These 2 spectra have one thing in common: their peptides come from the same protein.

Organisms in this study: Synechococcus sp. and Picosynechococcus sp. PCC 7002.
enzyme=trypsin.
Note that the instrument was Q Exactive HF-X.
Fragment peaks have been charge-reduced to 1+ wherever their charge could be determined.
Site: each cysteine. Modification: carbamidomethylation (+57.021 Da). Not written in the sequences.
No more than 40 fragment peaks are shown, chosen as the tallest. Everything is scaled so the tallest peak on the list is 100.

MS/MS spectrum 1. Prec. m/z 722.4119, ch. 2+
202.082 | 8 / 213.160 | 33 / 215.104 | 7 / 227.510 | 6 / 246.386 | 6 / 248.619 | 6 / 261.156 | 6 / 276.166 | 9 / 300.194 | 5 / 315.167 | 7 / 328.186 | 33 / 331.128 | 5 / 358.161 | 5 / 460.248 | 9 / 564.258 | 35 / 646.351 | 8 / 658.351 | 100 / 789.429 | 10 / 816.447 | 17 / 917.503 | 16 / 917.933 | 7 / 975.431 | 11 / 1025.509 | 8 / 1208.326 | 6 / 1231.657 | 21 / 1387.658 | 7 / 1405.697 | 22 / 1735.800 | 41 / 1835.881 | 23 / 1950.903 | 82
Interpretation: LVSNLTGLSVQANK
Probability: 99%
Identified fragments:
202.082 | 8 [?] / 213.160 | 33 [b2] / 215.104 | 7 [?] / 227.510 | 6 [?] / 246.386 | 6 [?] / 248.619 | 6 [?] / 261.156 | 6 [y2] / 276.166 | 9 [?] / 300.194 | 5 [b3] / 315.167 | 7 [y3-NH3] / 328.186 | 33 [?] / 331.128 | 5 [?] / 358.161 | 5 [?] / 460.248 | 9 [y4] / 564.258 | 35 [?] / 646.351 | 8 [y6] / 658.351 | 100 [?] / 789.429 | 10 [?] / 816.447 | 17 [y8] / 917.503 | 16 [y9] / 917.933 | 7 [?] / 975.431 | 11 [?] / 1025.509 | 8 [?] / 1208.326 | 6 [?] / 1231.657 | 21 [y12] / 1387.658 | 7 [?] / 1405.697 | 22 [?] / 1735.800 | 41 [?] / 1835.881 | 23 [?] / 1950.903 | 82 [?]

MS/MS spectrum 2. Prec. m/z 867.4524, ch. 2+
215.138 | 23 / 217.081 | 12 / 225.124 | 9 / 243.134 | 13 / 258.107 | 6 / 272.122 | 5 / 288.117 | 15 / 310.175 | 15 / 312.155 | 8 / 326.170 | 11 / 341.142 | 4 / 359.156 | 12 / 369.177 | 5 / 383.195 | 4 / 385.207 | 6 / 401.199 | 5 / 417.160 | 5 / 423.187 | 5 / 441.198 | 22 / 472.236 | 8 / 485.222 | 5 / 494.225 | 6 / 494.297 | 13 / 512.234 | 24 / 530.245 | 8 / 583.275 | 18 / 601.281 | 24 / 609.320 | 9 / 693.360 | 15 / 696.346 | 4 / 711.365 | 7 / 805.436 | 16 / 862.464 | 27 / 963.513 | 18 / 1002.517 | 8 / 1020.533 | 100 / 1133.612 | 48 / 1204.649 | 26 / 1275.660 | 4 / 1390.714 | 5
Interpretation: ELTDAAIGTGPVDAIYK
Probability: 99%
Identified fragments:
215.138 | 23 [a2] / 217.081 | 12 [internal TD] / 225.124 | 9 [b2-H2O] / 243.134 | 13 [b2] / 258.107 | 6 [internal DAA] / 272.122 | 5 [?] / 288.117 | 15 [internal TDA] / 310.175 | 15 [y2] / 312.155 | 8 [internal PVD] / 326.170 | 11 [b3-H2O] / 341.142 | 4 [?] / 359.156 | 12 [internal TDAA] / 369.177 | 5 [internal GPVD] / 383.195 | 4 [?] / 385.207 | 6 [?] / 401.199 | 5 [internal LTDA] / 417.160 | 5 [?] / 423.187 | 5 [?] / 441.198 | 22 [b4-H2O] / 472.236 | 8 [?] / 485.222 | 5 [?] / 494.225 | 6 [?] / 494.297 | 13 [y4] / 512.234 | 24 [b5-H2O] / 530.245 | 8 [b5] / 583.275 | 18 [b6-H2O] / 601.281 | 24 [b6] / 609.320 | 9 [y5] / 693.360 | 15 [?] / 696.346 | 4 [b7-H2O] / 711.365 | 7 [?] / 805.436 | 16 [y7] / 862.464 | 27 [y8] / 963.513 | 18 [y9] / 1002.517 | 8 [y10-H2O] / 1020.533 | 100 [y10] / 1133.612 | 48 [y11] / 1204.649 | 26 [y12] / 1275.660 | 4 [?] / 1390.714 | 5 [y14]

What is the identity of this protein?
2-isopropylmalate synthase (leuA, B1XLQ9, Picosynechococcus sp.).

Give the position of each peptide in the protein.
LVSNLTGLSVQANK (289-302), ELTDAAIGTGPVDAIYK (435-451).

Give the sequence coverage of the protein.
6% of the protein: 31 of 533 residues.